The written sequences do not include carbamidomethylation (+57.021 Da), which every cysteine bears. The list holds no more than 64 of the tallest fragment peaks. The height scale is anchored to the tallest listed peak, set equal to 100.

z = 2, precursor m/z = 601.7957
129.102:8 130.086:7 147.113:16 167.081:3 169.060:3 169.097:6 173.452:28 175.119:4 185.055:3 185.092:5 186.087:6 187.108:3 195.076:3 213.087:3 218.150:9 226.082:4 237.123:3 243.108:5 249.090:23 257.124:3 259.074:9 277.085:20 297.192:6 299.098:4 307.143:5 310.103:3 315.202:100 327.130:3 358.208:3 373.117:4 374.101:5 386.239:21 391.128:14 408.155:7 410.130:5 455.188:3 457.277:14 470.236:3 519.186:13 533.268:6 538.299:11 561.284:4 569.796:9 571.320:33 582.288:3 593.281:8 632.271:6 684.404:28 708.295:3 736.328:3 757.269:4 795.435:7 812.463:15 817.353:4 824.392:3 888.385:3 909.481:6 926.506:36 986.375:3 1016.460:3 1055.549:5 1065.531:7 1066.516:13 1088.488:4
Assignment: M[Oxidation]ENQINAAPAK
Probability: 0.99
Modifications: oxidation on M1
Molecular formula: C49H83N15O18S
Bonds covered: 10 of 10
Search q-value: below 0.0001
Protein: ATP-binding protein (SMUL_0422, A0AA86DX80)
Organism: Sulfurospirillum multivorans
Fragment ions:
147.113 → y1
218.150 → y2
315.202 → y3
386.239 → y4
457.277 → y5
571.320 → y6
684.404 → y7
812.463 → y8
926.506 → y9
1055.549 → y10
277.085 → b2
391.128 → b3
519.186 → b4
632.271 → b5
817.353 → b7
888.385 → b8
129.102 → y1-H2O
130.086 → y1-NH3
297.192 → y3-H2O
795.435 → y8-NH3
909.481 → y9-NH3
213.087 → b2-CH4SO
259.074 → b2-H2O
327.130 → b3-CH4SO
373.117 → b3-H2O
374.101 → b3-NH3
455.188 → b4-CH4SO
824.392 → b8-CH4SO
249.090 → a2
569.796 → parent-CH4SO++
593.281 → parent-NH3++
169.097 → int AP
186.087 → int NA
243.108 → int NQ
257.124 → int NAA
470.236 → int NQIN

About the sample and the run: Organisms in this study: Sulfurospirillum multivorans and Sulfurospirillum cavolei NBRC 109482. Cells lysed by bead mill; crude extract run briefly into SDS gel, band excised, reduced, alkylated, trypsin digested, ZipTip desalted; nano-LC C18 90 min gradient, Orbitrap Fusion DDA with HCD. Conditions of this sample: material: cells; extract: crude extract, short SDS gel cleanup. Proteolysis was carried out with trypsin. MS/MS on Orbitrap Fusion, fragmentation by HCD.